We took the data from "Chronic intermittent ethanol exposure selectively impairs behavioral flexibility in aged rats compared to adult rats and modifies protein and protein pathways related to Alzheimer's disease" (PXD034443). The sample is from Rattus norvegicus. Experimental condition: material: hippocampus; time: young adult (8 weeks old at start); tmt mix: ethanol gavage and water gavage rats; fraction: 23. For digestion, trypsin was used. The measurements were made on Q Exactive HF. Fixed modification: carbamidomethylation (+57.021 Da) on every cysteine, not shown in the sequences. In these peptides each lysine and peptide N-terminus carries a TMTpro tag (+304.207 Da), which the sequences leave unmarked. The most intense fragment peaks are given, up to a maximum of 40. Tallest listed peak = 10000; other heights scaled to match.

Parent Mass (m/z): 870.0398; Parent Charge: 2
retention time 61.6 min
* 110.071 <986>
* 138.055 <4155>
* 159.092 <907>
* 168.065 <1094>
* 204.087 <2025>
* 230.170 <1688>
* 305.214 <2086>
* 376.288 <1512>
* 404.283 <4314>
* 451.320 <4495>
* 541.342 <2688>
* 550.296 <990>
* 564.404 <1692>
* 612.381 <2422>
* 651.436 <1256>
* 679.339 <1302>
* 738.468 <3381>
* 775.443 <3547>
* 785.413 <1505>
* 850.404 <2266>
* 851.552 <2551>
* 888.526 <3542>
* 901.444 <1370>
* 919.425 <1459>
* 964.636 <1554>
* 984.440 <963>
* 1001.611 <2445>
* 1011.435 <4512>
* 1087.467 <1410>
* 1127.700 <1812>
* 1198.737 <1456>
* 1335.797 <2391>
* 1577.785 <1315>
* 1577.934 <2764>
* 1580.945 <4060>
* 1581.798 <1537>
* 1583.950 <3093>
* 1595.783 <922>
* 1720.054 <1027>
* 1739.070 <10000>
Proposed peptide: VHAYIISSLK
Match confidence: firm
Chemical formula: C69[13C]14H137N15[15N]4O20
Calculated mass: 1738.0638 Da
Share of listed intensity explained: 57%
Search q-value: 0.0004
Measured neutral mass: 1738.065 Da
Order taken from the database: none
Fragment annotation:
* 110.071 <986> (immonium H)
* 138.055 <4155> (n/a)
* 159.092 <907> (n/a)
* 168.065 <1094> (n/a)
* 204.087 <2025> (n/a)
* 230.170 <1688> (n/a)
* 305.214 <2086> (tag ion)
* 376.288 <1512> (a(1))
* 404.283 <4314> (b(1))
* 451.320 <4495> (y(1))
* 541.342 <2688> (b(2))
* 550.296 <990> (n/a)
* 564.404 <1692> (y(2))
* 612.381 <2422> (b(3))
* 651.436 <1256> (y(3))
* 679.339 <1302> (n/a)
* 738.468 <3381> (y(4))
* 775.443 <3547> (b(4))
* 785.413 <1505> (n/a)
* 850.404 <2266> (n/a)
* 851.552 <2551> (y(5))
* 888.526 <3542> (b(5))
* 901.444 <1370> (n/a)
* 919.425 <1459> (n/a)
* 964.636 <1554> (y(6))
* 984.440 <963> (n/a)
* 1001.611 <2445> (b(6))
* 1011.435 <4512> (n/a)
* 1087.467 <1410> (n/a)
* 1127.700 <1812> (y(7))
* 1198.737 <1456> (y(8))
* 1335.797 <2391> (y(9))
* 1577.785 <1315> (n/a)
* 1577.934 <2764> (n/a)
* 1580.945 <4060> (n/a)
* 1581.798 <1537> (n/a)
* 1583.950 <3093> (n/a)
* 1595.783 <922> (n/a)
* 1720.054 <1027> (n/a)
* 1739.070 <10000> (precursor)